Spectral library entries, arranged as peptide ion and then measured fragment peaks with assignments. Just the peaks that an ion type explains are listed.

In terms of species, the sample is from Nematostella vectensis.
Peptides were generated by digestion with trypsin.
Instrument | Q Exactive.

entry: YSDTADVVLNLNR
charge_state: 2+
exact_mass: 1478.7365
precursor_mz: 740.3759
peakList:
  - {productMz: 136.075, height: 100, ion: "imm. Y"}
  - {productMz: 175.119, height: 56, ion: "y1"}
  - {productMz: 728.439, height: 34, ion: "y6"}
  - {productMz: 942.534, height: 33, ion: "y8"}
  - {productMz: 629.371, height: 27, ion: "y5"}
  - {productMz: 827.507, height: 26, ion: "y7"}
  - {productMz: 223.107, height: 22, ion: "a2"}
  - {productMz: 1013.572, height: 21, ion: "y9"}
  - {productMz: 516.288, height: 13, ion: "y4"}
  - {productMz: 1114.619, height: 12, ion: "y10"}
  - {productMz: 1229.644, height: 11, ion: "y11"}
  - {productMz: 158.092, height: 10, ion: "y1-NH3"}
  - {productMz: 251.102, height: 9, ion: "b2"}
How sure: high, 99%